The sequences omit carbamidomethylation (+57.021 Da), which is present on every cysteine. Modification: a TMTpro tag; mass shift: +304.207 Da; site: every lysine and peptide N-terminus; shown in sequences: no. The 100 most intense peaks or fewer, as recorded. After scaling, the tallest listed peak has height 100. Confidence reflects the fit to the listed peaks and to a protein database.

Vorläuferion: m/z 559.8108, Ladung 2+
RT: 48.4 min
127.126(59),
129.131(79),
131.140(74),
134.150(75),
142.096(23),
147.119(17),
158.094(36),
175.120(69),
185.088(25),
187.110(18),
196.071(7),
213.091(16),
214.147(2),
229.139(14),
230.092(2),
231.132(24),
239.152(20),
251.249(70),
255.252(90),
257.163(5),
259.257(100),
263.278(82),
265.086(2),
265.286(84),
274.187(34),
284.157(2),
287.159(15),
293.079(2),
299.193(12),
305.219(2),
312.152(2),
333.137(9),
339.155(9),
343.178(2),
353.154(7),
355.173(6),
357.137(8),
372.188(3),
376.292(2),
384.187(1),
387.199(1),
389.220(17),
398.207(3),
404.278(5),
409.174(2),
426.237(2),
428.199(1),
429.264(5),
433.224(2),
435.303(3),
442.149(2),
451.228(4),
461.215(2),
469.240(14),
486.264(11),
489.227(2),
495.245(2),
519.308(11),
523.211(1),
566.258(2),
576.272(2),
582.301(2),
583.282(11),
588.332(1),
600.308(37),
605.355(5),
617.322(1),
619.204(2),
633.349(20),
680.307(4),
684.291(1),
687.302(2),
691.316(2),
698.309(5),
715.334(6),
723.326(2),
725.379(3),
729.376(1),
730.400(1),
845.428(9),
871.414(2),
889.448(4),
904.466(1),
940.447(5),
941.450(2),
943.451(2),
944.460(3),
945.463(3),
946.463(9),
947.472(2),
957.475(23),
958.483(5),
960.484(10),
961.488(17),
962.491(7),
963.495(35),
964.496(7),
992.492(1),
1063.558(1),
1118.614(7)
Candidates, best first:
1. VDNPDVR, probability 99%
Formula: C41[13C]7H80N12[15N]2O16; Monoisotopic mass: 1117.6052 Da; Precursor mass error: +1.6 ppm; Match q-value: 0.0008; Measured neutral mass: 1117.607 Da
Assignments: 127.126 tag reporter, 129.131 tag reporter, 131.140 tag reporter, 134.150 tag reporter, 158.094 y1-NH3, 175.120 y1, 257.163 y2-NH3, 274.187 y2, 312.152 internal PDV, 372.188 y3-NH3, 376.292 a1, 404.278 b1, 469.240 y4-NH3, 486.264 y4, 519.308 b2, 582.301 y5-H2O, 583.282 y5-NH3, 600.308 y5, 605.355 a3, 633.349 b3, 698.309 y6-NH3, 715.334 y6, 730.400 b4, 845.428 b5, 1118.614 prec

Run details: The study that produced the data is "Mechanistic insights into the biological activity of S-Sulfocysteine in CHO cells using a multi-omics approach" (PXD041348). Sample organism: Cricetulus griseus. Sample conditions: run type: fraction series; strain: CHO-K1 GS; material: cells; extract: tryptic peptides, high pH reversed-phase fraction; fraction: fraction 1. Enzyme: trypsin. MS used: timsTOF Pro.